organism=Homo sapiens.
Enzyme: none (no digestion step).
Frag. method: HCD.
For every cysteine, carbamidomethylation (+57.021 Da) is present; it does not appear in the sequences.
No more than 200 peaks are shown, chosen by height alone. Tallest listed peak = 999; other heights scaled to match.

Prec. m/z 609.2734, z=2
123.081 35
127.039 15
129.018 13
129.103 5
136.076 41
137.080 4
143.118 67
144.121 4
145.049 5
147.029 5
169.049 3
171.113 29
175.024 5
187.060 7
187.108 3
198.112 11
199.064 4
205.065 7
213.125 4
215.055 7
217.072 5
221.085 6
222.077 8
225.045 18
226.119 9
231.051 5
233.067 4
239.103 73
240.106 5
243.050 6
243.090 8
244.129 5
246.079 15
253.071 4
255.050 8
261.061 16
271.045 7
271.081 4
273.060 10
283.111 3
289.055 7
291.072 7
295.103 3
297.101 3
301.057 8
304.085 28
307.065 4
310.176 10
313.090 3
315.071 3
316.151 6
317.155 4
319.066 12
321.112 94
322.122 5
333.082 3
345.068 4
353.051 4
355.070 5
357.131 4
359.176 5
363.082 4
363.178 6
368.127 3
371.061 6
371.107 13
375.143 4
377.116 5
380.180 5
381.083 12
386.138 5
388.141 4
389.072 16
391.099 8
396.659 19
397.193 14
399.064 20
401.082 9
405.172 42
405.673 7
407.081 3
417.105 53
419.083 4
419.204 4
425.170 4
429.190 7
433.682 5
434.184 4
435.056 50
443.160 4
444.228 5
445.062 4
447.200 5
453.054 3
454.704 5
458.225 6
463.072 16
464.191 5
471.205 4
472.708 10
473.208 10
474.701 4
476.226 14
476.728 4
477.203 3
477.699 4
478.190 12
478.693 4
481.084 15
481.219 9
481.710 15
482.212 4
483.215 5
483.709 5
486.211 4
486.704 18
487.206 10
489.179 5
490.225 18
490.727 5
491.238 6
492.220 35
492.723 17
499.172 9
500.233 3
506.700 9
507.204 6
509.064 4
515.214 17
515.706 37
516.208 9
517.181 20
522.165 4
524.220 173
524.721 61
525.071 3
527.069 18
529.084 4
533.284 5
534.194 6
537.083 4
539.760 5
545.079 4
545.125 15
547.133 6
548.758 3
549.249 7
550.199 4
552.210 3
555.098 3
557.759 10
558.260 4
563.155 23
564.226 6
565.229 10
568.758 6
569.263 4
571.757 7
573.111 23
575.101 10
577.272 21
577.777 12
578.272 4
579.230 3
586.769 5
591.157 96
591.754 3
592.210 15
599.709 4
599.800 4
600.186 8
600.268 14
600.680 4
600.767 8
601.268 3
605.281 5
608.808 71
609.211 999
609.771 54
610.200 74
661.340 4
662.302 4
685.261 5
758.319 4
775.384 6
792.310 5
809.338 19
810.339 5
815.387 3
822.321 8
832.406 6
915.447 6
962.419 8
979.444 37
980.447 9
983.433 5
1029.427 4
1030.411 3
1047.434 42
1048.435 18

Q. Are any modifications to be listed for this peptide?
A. Yes, the peptide has oxidation on M9.

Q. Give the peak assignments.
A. y9²⁺ = 524.22 | y2 = 239.10 | a2 = 143.12 | y9²⁺ M+1 = 524.72 | y9 = 1047.43 | Imm-Y = 136.08 | b9 = 979.44 | y9-NH3²⁺ = 515.71 | y9-CH4SO²⁺ = 492.22 | b2 = 171.11 | precursor-CH4SO²⁺ = 577.27 | y9 M+1 = 1048.44 | b9²⁺ = 490.23 | y9-CH4SO²⁺ M+1 = 492.72 | b9-NH3²⁺ = 481.71 | precursor-H2O²⁺ = 600.27 | precursor-CH4SO²⁺ M+1 = 577.78 | y9-NH3²⁺ M+1 = 516.21 | b9 M+1 = 980.45 | b9-H2O²⁺ = 481.22 | b9-NH3 = 962.42 | y7 = 822.32 | precursor-H2O²⁺ M+1 = 600.77 | b10²⁺ = 571.76 | b8 = 832.41 | b7 = 775.38 | b9-CH4SO = 915.45 | int PQH = 363.18 | int PQHQ = 491.24 | y2 M+1 = 240.11 | y3 = 386.14 | b5 = 533.28 | b9²⁺ M+1 = 490.73 | y6 = 685.26 | int PQHQN = 605.28 | y9-CH4SO = 983.43 | b6 = 661.34 | Imm-Y M+1 = 137.08 | int PQHQNG = 662.30 | a2 M+1 = 144.12 | y4 = 443.16 | b9-NH3²⁺ M+1 = 482.21 | y7-CH4SO = 758.32 | y9-NH3 = 1030.41 | b8-NH3 = 815.39 | y3-H2O = 368.13 | precursor-H2O²⁺ M+2 = 601.27

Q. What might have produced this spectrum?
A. GLPQHQNGM[Oxidation]YG
Confidence in the match: 0.99